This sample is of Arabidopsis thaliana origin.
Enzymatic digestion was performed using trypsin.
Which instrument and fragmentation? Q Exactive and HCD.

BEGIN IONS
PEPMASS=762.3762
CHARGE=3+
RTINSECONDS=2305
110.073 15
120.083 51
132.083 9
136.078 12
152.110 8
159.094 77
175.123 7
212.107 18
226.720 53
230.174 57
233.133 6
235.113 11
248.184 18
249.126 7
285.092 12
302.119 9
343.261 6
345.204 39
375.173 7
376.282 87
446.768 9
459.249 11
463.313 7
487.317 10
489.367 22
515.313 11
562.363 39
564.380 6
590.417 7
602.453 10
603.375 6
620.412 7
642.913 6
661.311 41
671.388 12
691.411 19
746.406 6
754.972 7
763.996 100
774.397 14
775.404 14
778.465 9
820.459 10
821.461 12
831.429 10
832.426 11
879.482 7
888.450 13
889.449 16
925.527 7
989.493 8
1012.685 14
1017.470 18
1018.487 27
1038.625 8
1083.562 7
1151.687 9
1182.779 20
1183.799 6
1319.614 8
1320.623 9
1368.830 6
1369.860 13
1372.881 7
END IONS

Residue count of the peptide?
It contains 15 residues.

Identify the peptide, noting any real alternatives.
(+229.16)-NDSDIGGEWDFEEWK(+229.16) (98%)

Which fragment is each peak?
376.282 y1; 562.363 y2; 691.411 y3; 820.459 y4; 459.249 b2; 661.311 b4; 774.397 b5; 831.429 b6; 888.450 b7; 1017.470 b8; 746.406 a5; 989.493 a8; 120.083 immonium F; 159.094 immonium W; 230.174 tag ion; 775.404 b5 iso1

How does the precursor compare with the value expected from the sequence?
Taking 762.3636 as the calculated m/z, the error equals +16.5 ppm.

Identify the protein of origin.
Putative gamma-glutamylcyclotransferase (AXX17_At5g37160, A0A178U7K5), residues 114 to 128.

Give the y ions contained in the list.
y1, y2, y3 and y4.